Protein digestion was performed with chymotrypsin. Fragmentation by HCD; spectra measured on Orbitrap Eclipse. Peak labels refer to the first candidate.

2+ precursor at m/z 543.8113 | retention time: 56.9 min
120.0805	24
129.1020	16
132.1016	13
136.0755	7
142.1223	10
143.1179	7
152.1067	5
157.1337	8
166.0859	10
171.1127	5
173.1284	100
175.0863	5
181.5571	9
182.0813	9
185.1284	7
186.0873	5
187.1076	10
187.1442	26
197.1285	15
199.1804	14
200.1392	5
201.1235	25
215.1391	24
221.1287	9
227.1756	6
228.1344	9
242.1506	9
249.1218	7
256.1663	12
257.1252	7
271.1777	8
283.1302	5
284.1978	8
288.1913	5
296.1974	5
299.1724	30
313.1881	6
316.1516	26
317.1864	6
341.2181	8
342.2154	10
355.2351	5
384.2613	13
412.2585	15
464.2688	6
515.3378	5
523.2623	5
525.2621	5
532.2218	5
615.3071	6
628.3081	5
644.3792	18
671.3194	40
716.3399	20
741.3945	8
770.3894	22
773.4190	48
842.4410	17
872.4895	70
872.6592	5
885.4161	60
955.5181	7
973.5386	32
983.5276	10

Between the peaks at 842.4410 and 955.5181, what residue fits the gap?
The interval measures 113.0771 and matches leucine or isoleucine (L/I), residue mass 113.0841.

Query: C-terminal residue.
Leucine or isoleucine, symbol L/I.

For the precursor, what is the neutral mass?
The m/z less the proton mass (1.00728), all multiplied by 2, is 1085.608 Da.

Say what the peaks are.
132.1016: y_1+ +L, 515.3378: y_4+ +RNL, 644.3792: y_5+ +E, 773.4190: y_6+ +E, 872.4895: y_7+ +V, 973.5386: y_8+ +T, 215.1391: b_2+ +LT, 842.4410: b_7+, 955.5181: b_8+ +L, 227.1756: y_2-H2O+, 341.2181: y_3-H2O+, 197.1285: b_2-H2O+, 296.1974: b_3-H2O+, 187.1442: a_2+

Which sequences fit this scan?
LTVEERNLL (99%)

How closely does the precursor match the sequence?
Calculated m/z 543.8113 implies an error of 0.0 ppm.